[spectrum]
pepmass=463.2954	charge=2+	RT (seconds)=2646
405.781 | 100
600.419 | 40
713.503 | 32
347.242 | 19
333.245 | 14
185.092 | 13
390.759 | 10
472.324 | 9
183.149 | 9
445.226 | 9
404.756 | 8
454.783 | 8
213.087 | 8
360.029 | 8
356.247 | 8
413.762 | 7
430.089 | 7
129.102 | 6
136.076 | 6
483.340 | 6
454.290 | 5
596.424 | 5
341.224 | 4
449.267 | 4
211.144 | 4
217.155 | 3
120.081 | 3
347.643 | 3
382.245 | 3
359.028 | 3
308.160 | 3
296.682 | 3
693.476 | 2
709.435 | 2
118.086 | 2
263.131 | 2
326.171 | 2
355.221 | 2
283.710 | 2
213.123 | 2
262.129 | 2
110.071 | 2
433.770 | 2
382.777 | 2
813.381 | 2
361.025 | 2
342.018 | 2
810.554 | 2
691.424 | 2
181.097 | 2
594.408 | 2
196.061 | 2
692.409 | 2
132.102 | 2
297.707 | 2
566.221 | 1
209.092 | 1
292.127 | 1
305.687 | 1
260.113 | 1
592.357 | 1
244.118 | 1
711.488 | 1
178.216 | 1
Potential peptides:
#1 DPLKRVVV (99%)
Theoretical neutral mass: 924.5757 Da
Error: +0.6 ppm
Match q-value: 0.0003
Protein match: Elongator complex protein 2 (ELP2, Q6IA86)
Observed mass: 924.576 Da
Residues whose order the peaks leave open: none
What each peak is:
118.086 y1
183.149 internal-PL-CO
185.092 a2
211.144 internal-PL
213.087 b2
217.155 y2
296.682 b5-H2O++
305.687 b5++
308.160 b3-H2O
326.171 b3
355.221 b6++
404.756 b7++
405.781 y7++
454.290 parent-H2O++
454.783 parent-NH3++
472.324 y4
483.340 internal-KRVV
592.357 b5-H2O
594.408 internal-PLKRV
600.419 y5
691.424 b6-H2O
692.409 b6-NH3
693.476 internal-PLKRVV
709.435 b6
713.503 y6
810.554 y7

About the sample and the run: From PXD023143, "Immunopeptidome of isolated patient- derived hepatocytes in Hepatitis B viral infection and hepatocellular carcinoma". The sample is from Homo sapiens. The sample: extract: HLA-I bound peptides (immunoprecipitation). Enzyme: none (no digestion step). Instrument: Orbitrap Fusion Lumos (fragmentation by HCD).